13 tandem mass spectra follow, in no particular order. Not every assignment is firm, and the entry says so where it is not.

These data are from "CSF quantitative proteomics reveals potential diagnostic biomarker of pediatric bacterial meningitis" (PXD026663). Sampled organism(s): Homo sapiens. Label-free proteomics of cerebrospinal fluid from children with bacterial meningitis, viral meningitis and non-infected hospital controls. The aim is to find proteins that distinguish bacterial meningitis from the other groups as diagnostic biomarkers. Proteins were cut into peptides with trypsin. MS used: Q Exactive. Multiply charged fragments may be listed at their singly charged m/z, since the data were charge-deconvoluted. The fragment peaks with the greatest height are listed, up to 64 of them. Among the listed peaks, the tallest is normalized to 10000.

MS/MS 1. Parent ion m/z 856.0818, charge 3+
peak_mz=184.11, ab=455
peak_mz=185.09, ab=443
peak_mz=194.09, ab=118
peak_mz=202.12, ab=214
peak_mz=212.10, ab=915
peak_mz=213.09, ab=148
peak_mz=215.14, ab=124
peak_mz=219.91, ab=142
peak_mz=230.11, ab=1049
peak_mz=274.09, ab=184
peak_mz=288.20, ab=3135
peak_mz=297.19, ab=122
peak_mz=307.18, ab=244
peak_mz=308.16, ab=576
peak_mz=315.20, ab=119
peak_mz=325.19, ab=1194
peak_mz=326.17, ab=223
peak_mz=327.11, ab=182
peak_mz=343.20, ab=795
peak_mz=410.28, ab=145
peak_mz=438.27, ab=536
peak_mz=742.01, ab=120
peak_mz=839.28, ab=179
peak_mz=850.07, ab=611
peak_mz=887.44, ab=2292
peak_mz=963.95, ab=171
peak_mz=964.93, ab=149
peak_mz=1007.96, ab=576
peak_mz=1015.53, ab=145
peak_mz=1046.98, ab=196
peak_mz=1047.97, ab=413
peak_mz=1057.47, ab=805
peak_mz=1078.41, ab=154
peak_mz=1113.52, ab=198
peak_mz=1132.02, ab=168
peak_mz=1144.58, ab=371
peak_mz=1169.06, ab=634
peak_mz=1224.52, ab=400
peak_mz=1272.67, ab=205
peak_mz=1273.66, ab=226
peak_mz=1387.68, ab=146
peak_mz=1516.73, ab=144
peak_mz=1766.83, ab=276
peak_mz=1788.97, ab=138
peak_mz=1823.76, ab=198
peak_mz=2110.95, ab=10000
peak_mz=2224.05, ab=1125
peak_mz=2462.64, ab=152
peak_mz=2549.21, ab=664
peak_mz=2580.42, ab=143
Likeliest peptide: QTILPSC(+57.02)SYEDKEKPNC(+57.02)LDLR [0.99]
Precursor error: +1.3 ppm; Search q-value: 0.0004; Protein match: GDNF family receptor alpha-2 (GFRA2, O00451); Location: 235-255; Observed mass: 2565.224 Da
Annotation: int. PS at 185.09, y3++ at 202.12, b2-H2O at 212.10, b2-NH3 at 213.09, int. TI at 215.14, b2 at 230.11, y2 at 288.20, a3 at 315.20, b3-H2O at 325.19, b3-NH3 at 326.17, b3 at 343.20, b4-H2O at 438.27, precursor-H2O+++ at 850.07, b8 at 887.44, y15++ at 963.95, y8 at 1015.53, y17-H2O++ at 1046.98, y9 at 1144.58, y19++ at 1169.06, y10 at 1272.67, y11 at 1387.68, y12 at 1516.73, y14 at 1766.83, y17 at 2110.95, y18 at 2224.05

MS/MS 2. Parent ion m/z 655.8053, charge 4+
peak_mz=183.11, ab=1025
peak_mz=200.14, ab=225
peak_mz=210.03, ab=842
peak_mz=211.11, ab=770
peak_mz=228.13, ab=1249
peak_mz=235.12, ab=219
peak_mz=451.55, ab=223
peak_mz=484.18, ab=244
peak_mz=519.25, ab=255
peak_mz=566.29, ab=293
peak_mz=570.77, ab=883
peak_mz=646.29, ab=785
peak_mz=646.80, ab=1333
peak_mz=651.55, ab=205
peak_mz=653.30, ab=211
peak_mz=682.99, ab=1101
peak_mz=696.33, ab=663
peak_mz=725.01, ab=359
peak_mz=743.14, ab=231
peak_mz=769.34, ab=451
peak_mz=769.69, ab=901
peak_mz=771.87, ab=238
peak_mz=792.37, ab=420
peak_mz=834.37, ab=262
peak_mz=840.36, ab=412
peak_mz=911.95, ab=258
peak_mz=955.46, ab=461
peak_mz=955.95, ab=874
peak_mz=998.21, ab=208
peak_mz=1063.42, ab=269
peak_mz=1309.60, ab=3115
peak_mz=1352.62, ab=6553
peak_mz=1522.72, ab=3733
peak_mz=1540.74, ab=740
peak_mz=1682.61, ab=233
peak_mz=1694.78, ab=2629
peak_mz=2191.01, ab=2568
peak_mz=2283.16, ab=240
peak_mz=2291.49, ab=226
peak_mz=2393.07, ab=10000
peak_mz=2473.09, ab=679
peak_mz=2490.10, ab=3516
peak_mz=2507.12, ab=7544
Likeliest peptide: LNSDGSHSKGDGIPDRFSGSSSGAER [0.90]
Precursor error: +0.4 ppm; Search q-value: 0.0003; Protein match: Immunoglobulin lambda variable 4-69 (IGLV4-69, A0A075B6H9); Location: 70-95; Observed mass: 2619.192 Da
Annotation: a2 at 200.14, b2-NH3 at 211.11, b2 at 228.13, y13+++ at 451.55, y5 at 519.25, y11++ at 570.77, precursor-NH3++++ at 651.55, y20+++ at 682.99, y23+++ at 769.34, y18++ at 911.95, y19++ at 955.46, y13 at 1352.62, y15 at 1522.72, y17 at 1694.78, y22 at 2191.01, y24 at 2393.07, y25-NH3 at 2490.10, y25 at 2507.12

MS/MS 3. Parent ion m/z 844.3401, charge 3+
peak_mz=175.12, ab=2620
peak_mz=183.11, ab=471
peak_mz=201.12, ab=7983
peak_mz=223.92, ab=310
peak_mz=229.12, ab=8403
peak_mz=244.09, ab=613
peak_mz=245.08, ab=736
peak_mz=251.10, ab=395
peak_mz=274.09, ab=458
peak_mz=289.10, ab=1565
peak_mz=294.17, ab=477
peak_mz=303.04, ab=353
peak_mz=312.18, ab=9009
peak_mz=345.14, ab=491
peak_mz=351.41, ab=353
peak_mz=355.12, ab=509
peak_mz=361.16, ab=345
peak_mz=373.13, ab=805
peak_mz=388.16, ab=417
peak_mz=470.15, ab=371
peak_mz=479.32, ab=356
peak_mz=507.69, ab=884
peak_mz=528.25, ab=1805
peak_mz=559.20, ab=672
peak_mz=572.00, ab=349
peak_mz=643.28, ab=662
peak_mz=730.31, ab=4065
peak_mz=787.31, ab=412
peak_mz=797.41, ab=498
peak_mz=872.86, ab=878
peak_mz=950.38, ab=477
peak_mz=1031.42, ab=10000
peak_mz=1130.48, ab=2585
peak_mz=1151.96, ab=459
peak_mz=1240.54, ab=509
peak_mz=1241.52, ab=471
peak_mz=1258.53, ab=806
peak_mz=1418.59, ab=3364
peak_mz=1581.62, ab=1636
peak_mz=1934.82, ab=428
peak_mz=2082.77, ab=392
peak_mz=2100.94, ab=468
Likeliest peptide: VEAGDEADYYC(+57.02)QVWDSSSDHPT [0.90]
Precursor error: +4.7 ppm; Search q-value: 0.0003; Protein match: Immunoglobulin lambda variable 3-21 (IGLV3-21, P80748); Location: 96-117; Observed mass: 2529.998 Da
Annotation: a2 at 201.12, b2 at 229.12, y6 at 643.28, y7 at 730.31, b8 at 787.31, y14++ at 872.86, b9 at 950.38, y9 at 1031.42, y10 at 1130.48, y20++ at 1151.96, y11-H2O at 1240.54, y11-NH3 at 1241.52, y11 at 1258.53, y12 at 1418.59, y13 at 1581.62

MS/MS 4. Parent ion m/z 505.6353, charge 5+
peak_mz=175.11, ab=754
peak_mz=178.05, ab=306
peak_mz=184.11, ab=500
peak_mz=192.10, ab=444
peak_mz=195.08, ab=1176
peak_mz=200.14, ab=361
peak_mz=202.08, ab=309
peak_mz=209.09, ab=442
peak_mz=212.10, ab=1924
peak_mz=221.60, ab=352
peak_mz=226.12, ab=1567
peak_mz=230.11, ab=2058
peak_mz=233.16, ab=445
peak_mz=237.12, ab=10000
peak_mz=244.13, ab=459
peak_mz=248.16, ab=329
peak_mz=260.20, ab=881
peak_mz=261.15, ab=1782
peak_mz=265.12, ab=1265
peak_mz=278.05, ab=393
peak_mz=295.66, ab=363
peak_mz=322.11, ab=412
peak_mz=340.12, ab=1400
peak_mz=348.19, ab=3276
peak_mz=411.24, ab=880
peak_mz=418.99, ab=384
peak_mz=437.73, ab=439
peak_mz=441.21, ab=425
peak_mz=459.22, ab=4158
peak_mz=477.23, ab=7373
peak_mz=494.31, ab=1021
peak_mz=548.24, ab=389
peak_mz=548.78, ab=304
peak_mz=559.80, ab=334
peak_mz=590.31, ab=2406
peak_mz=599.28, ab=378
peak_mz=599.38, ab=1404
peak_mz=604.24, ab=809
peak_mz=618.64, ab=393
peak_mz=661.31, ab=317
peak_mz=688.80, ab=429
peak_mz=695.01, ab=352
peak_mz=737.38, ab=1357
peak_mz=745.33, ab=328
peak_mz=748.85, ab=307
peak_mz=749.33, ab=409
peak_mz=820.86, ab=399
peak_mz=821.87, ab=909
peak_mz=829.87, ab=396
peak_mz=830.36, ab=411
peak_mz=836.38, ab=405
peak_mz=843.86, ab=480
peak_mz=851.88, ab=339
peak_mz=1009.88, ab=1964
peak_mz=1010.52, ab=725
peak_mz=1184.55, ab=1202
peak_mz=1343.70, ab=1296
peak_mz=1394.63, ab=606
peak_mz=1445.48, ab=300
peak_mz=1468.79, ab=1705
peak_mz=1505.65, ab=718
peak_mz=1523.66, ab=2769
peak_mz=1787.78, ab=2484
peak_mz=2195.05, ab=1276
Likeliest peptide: TYSDHPEKVNKDDEEFIESNK [0.90]
Precursor error: -0.0 ppm; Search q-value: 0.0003; Protein match: Ceruloplasmin (CP, P00450); Location: 937-957; Observed mass: 2523.140 Da
Annotation: int. SN at 202.08, y4-H2O++ at 230.11, a2 at 237.12, y2-NH3 at 244.13, y2 at 261.15, b2 at 265.12, y5++ at 295.66, int. SDH-H2O at 322.11, int. SDH at 340.12, y3 at 348.19, y4-H2O at 459.22, y4 at 477.23, y5 at 590.31, b5 at 604.24, y6 at 737.38, b14-H2O++ at 820.86, b14++ at 829.87, b15 at 1787.78

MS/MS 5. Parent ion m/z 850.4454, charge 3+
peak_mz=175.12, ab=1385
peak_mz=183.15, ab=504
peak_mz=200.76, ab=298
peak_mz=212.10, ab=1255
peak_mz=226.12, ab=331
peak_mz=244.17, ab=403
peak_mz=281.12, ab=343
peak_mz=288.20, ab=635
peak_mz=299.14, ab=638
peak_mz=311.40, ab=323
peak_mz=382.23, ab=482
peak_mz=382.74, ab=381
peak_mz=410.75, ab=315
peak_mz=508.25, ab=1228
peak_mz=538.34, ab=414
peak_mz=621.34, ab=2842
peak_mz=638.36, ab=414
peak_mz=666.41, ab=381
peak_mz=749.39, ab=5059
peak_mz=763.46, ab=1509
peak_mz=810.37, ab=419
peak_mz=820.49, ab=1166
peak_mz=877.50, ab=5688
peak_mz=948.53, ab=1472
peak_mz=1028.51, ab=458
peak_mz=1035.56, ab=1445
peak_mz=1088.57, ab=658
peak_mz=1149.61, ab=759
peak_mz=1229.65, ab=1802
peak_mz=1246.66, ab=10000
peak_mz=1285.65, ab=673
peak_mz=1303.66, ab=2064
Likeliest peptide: GAELHLQPLEGGTPNSAGGPGAHILR [0.99]
Precursor error: -0.1 ppm; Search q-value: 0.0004; Protein match: A disintegrin and metalloproteinase with thrombospondin motifs 4 (ADAMTS4, O75173); Location: 157-182; Observed mass: 2548.314 Da
Annotation: y1 at 175.12, int. PN at 212.10, int. QP at 226.12, int. PNS-H2O at 281.12, y2 at 288.20, int. PNS at 299.14, y7++ at 382.23, y8++ at 410.75, b5 at 508.25, y4 at 538.34, b6 at 621.34, y6 at 666.41, b7 at 749.39, y7 at 763.46, y9 at 877.50, y10 at 948.53, y11 at 1035.56, b10 at 1088.57, y12 at 1149.61, y13-NH3 at 1229.65, y13 at 1246.66, b13-H2O at 1285.65, b13 at 1303.66

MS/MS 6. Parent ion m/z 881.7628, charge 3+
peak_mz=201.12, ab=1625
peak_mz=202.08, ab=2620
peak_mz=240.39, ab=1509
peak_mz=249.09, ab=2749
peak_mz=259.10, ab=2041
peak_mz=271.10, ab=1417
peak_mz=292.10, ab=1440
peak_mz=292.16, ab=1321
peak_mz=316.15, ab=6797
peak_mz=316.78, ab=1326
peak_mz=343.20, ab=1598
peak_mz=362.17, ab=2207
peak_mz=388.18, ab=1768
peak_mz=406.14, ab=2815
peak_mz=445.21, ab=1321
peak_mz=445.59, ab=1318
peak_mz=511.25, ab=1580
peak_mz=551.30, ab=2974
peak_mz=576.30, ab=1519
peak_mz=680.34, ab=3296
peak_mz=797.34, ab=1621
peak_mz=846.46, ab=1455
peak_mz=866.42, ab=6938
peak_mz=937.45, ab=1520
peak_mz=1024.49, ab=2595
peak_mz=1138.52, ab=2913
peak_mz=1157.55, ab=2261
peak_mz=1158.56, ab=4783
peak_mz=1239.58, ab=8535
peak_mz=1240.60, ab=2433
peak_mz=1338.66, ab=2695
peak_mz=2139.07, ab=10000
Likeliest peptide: SLDIFTVGGSGDGVVTNSAWETFQR [0.90]
Precursor error: +2.0 ppm; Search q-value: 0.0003; Protein match: Laminin subunit beta-1 (LAMB1, P07942); Location: 712-736; Observed mass: 2642.267 Da
Annotation: b2 at 201.12, int. NS at 202.08, int. GGSG at 259.10, b3 at 316.15, y4 at 551.30, b5 at 576.30, y5 at 680.34, y6 at 866.42, y7 at 937.45, y8 at 1024.49, y9 at 1138.52, y10 at 1239.58, y11 at 1338.66

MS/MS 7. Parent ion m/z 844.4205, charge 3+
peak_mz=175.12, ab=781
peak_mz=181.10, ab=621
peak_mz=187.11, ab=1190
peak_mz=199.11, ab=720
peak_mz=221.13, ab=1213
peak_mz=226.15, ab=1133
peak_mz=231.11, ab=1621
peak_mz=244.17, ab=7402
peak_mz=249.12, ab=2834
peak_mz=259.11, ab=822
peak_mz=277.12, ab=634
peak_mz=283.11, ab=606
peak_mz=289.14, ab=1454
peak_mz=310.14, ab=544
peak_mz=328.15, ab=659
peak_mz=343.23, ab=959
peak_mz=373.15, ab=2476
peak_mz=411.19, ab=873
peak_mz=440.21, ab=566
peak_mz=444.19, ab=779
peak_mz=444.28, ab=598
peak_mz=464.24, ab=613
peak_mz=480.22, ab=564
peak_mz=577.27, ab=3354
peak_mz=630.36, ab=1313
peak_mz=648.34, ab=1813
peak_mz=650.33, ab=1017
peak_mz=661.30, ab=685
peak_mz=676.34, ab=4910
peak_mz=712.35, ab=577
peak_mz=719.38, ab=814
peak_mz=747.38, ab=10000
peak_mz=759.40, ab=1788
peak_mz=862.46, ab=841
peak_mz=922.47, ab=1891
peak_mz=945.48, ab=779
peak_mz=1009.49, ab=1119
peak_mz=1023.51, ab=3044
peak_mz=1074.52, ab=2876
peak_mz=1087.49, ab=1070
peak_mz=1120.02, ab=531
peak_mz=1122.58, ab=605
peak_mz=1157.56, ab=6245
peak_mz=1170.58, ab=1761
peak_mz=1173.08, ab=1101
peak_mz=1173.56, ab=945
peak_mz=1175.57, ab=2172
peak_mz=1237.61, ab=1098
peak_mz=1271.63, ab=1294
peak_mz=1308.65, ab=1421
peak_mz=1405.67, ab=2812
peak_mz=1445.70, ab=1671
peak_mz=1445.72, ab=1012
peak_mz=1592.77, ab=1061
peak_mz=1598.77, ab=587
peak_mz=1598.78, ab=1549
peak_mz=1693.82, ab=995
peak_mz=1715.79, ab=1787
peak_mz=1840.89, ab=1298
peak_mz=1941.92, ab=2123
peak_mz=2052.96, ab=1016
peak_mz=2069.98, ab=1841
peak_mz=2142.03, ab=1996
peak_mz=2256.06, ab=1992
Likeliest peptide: SVPPSASHVAPTETFTYEWTVPK [0.99]
Precursor error: +0.7 ppm; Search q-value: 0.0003; Protein match: Ceruloplasmin (CP, P00450); Location: 501-523; Observed mass: 2530.240 Da
Annotation: b2 at 187.11, y2-H2O at 226.15, y2 at 244.17, int. PTE-H2O at 310.14, int. PTE at 328.15, y3 at 343.23, int. PPSAS at 440.21, y4 at 444.28, int. PSASH at 480.22, y9-NH3++ at 577.27, y5 at 630.36, y6 at 759.40, y7 at 922.47, y8 at 1023.51, y9 at 1170.58, y21++ at 1173.08, y10 at 1271.63, y13 at 1598.77, b19-H2O at 2069.98

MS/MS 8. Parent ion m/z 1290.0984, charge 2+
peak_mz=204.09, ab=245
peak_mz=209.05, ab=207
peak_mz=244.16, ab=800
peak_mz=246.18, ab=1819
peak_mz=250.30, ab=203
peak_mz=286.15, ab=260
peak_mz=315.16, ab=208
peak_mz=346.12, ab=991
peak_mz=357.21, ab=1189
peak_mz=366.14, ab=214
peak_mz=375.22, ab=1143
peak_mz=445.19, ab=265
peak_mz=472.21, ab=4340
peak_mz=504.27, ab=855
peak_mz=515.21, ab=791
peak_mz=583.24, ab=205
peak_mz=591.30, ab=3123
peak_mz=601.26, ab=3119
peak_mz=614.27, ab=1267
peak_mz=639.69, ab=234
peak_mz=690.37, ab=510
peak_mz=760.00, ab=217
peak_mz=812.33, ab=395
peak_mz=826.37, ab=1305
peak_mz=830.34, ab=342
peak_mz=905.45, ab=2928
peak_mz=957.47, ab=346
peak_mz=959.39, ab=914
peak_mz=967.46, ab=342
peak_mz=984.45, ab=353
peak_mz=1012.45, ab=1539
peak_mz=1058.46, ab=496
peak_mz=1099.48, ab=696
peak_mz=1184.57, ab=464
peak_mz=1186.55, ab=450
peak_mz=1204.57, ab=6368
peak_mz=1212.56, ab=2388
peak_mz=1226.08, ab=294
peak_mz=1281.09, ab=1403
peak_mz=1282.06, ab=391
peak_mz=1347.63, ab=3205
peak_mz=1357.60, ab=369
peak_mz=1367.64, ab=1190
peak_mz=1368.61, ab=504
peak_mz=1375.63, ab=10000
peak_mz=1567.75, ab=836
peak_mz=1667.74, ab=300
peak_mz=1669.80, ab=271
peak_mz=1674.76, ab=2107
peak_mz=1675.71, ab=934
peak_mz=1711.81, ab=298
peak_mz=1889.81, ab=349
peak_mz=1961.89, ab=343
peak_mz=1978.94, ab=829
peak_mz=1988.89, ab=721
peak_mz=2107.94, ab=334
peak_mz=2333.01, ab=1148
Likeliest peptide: ERADEPQWSLYPSDSQVSEEVK [0.99]
Precursor error: -0.0 ppm; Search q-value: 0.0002; Protein match: Secretogranin-1 (CHGB, P05060); Location: 132-153; Observed mass: 2578.182 Da
Annotation: y2 at 246.18, b2 at 286.15, int. SQV at 315.16, int. SEE at 346.12, y3-H2O at 357.21, y3 at 375.22, int. VSEE at 445.19, b4 at 472.21, y4 at 504.27, int. PSDSQ at 515.21, y5 at 591.30, b5 at 601.26, int. PSDSQV at 614.27, y6 at 690.37, b7 at 826.37, y8 at 905.45, a8 at 984.45, b8 at 1012.45, b9 at 1099.48, a10 at 1184.57, y11-H2O at 1186.55, y11 at 1204.57, b10 at 1212.56, precursor-H2O++ at 1281.09, a11 at 1347.63, b11-H2O at 1357.60, y12 at 1367.64, b11 at 1375.63, y14 at 1567.75, b14 at 1674.76, b16 at 1889.81, y17-NH3 at 1961.89, y17 at 1978.94, b17 at 1988.89

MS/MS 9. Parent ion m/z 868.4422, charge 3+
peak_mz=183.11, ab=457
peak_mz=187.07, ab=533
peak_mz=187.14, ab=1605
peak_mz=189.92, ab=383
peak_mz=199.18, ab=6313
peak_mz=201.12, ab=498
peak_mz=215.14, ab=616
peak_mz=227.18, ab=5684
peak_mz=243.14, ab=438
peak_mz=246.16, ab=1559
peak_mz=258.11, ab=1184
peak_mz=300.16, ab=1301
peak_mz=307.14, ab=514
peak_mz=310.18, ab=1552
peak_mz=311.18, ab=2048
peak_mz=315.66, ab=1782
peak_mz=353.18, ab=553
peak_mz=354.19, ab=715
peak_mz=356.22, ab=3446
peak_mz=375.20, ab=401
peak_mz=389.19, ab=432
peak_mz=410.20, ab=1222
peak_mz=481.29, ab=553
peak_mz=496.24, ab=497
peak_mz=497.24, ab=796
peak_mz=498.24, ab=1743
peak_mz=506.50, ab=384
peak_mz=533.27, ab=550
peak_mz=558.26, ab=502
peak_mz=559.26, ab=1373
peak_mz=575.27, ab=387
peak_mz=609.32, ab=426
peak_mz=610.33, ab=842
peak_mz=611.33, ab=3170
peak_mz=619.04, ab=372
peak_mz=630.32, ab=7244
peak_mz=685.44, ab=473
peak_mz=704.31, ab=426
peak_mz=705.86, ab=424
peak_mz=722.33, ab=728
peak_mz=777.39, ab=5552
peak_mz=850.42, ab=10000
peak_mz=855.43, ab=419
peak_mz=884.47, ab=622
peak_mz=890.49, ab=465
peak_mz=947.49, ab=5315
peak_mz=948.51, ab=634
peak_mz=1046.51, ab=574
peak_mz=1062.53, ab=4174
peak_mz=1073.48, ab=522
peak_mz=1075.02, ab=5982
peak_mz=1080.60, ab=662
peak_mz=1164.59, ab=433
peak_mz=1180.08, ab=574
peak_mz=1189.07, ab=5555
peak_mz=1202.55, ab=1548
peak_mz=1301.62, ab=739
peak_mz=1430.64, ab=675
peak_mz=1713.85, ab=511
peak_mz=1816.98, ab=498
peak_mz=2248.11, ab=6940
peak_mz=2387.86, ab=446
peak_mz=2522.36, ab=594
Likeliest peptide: LLEVGSERPVSC(+57.02)TLDGLFPASEAR [0.99]
Precursor error: -0.5 ppm; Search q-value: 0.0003; Protein match: Intercellular adhesion molecule 5 (ICAM5, Q9UMF0); Location: 238-261; Observed mass: 2602.305 Da
Annotation: int. TL-CO at 187.14, a2 at 199.18, int. TL at 215.14, b2 at 227.18, int. LE at 243.14, y2 at 246.16, y6++ at 315.66, b3 at 356.22, y3 at 375.20, y7++ at 389.19, y5 at 533.27, y6 at 630.32, b13-H2O++ at 705.86, y7 at 777.39, b8 at 884.47, y8 at 890.49, y9 at 947.49, y19++ at 1046.51, y10 at 1062.53, y20++ at 1075.02, b10 at 1080.60, y22-H2O++ at 1180.08, y22++ at 1189.07, b16 at 1713.85, y21 at 2248.11

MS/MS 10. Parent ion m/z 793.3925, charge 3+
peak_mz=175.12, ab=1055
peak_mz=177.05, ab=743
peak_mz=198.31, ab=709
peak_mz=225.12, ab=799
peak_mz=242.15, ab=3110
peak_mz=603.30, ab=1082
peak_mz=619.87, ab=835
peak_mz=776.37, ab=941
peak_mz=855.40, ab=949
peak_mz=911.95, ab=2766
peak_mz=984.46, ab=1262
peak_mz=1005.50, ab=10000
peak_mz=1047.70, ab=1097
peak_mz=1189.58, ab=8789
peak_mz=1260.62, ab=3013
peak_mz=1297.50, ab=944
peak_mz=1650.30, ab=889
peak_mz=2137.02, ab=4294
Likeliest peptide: IQGQELSAYQAPSPPAHSGFHR [0.90]
Precursor error: -0.3 ppm; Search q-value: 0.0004; Protein match: Phosphatidylethanolamine-binding protein 4 (PEBP4, Q96S96); Location: 128-149; Observed mass: 2377.156 Da
Annotation: y1 at 175.12, b2-NH3 at 225.12, b2 at 242.15, y5 at 603.30, y14++ at 776.37, y16++ at 855.40, y17++ at 911.95, y9 at 1005.50, b11 at 1189.58, y12 at 1260.62, y20 at 2137.02

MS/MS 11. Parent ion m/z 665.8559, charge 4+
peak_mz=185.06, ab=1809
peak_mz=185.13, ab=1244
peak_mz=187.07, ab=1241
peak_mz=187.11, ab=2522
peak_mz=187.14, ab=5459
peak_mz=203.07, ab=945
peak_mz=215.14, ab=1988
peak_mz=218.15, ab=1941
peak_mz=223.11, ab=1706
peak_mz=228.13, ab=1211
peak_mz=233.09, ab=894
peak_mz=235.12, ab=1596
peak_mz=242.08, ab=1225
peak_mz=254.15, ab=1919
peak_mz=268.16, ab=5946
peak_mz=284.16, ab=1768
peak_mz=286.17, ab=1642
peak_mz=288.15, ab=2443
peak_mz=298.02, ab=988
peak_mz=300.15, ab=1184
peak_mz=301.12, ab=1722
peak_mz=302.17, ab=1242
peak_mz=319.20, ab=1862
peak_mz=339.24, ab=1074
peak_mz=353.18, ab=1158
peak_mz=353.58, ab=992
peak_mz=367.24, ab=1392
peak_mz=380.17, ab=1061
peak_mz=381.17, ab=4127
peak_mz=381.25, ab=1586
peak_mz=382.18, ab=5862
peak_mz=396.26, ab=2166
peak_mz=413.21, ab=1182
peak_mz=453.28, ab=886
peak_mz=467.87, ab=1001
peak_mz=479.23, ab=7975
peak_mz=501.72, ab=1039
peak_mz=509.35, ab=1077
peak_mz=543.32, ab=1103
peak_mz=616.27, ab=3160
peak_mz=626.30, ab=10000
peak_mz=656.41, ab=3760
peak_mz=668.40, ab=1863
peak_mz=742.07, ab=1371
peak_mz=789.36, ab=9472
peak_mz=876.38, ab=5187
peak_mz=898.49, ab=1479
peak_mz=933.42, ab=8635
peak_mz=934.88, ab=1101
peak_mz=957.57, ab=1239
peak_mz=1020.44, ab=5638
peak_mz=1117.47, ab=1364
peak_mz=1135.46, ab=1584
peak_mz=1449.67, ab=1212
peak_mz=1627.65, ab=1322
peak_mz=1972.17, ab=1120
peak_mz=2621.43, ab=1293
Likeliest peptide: VATLSTLLFKPAVIADSGSYFC(+57.02)TAK [0.90]
Precursor error: +0.5 ppm; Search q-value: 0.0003; Protein match: V-set and immunoglobulin domain-containing protein 4 (VSIG4, Q9Y279); Location: 190-214; Observed mass: 2659.394 Da
Annotation: int. DS-H2O at 185.06, int. IA at 185.13, int. AD at 187.07, int. TL-CO at 187.14, int. DS at 203.07, int. TL at 215.14, y2 at 218.15, b3-H2O at 254.15, int. PAV at 268.16, int. ATL at 286.17, int. IAD at 300.15, y3-NH3 at 302.17, y3 at 319.20, b4-H2O at 367.24, int. PAVI at 381.25, int. KPAV at 396.26, y4 at 479.23, y9-H2O++ at 501.72, y5 at 626.30, b7-H2O at 668.40, y6 at 789.36, y7 at 876.38, y8 at 933.42, y9 at 1020.44, y10-H2O at 1117.47, y10 at 1135.46

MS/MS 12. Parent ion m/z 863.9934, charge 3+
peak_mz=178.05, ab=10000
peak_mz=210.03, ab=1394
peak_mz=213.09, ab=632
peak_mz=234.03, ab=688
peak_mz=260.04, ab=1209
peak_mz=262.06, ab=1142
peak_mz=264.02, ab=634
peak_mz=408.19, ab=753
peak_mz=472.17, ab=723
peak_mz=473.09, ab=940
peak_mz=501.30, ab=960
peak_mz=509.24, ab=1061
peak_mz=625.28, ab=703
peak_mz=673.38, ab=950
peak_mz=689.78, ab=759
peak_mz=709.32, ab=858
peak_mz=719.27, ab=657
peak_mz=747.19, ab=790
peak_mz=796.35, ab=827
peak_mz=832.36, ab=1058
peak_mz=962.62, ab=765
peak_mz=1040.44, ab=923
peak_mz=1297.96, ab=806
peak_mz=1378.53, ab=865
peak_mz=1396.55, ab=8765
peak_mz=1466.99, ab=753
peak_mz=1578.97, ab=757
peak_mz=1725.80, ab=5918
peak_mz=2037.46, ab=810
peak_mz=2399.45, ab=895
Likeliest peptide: WKC(+57.02)DGEEEC(+57.02)PDGSDESEATC(+57.02)TK [0.60]
Observed mass: 2588.958 Da
Annotation: y3 at 408.19, int. PDGSD at 472.17, y4 at 509.24, y13-H2O++ at 689.78, y6 at 709.32, y7 at 796.35, y13 at 1396.55

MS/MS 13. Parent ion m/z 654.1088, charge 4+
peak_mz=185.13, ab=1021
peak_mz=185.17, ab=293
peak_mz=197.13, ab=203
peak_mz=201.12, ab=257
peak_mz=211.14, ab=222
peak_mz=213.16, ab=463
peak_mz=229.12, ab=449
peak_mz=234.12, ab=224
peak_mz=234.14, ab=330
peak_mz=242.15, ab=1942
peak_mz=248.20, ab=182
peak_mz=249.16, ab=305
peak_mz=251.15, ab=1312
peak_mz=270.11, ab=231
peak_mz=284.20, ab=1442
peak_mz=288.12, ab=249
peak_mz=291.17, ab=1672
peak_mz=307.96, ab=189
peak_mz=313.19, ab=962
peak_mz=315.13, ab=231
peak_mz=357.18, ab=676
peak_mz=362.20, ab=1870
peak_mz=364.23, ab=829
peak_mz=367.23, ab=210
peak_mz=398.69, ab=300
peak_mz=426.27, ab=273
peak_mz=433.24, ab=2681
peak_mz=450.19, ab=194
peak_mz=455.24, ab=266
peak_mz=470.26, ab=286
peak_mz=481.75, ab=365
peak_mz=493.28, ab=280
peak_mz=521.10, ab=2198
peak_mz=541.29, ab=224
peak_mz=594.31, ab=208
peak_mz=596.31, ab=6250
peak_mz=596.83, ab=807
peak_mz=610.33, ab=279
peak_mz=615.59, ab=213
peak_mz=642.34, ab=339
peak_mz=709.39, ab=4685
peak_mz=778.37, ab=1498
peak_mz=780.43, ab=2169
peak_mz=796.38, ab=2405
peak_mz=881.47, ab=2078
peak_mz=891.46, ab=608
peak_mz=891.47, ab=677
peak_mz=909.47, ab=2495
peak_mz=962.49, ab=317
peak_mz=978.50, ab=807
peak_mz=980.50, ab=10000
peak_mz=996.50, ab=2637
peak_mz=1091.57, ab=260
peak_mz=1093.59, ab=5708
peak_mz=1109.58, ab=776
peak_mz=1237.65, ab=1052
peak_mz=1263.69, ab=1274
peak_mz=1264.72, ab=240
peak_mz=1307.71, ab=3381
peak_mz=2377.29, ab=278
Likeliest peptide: LHLETDSLALVALGALDTALYAAGSK [0.99]
Precursor error: -0.0 ppm; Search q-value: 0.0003; Observed mass: 2612.406 Da
Annotation: int. LA at 185.13, int. LV-CO at 185.17, int. SL at 201.12, int. LV at 213.16, int. LD at 229.12, y2 at 234.14, int. ALG at 242.15, b2 at 251.15, int. DTA-H2O at 270.11, int. ALV at 284.20, int. DTA at 288.12, y3 at 291.17, int. ALGA at 313.19, int. GALD at 357.18, y4 at 362.20, b3 at 364.23, b7++ at 398.69, y5 at 433.24, b8++ at 455.24, b9-H2O++ at 481.75, b4 at 493.28, y6 at 596.31, b11++ at 596.83, y7 at 709.39, b7-H2O at 778.37, y8 at 780.43, b7 at 796.38, y9 at 881.47, b8-H2O at 891.46, b8 at 909.47, b9-H2O at 962.49, y10-H2O at 978.50, b9 at 980.50, y10 at 996.50, y11-H2O at 1091.57, b10 at 1093.59, y11 at 1109.58, y13 at 1237.65, b12 at 1263.69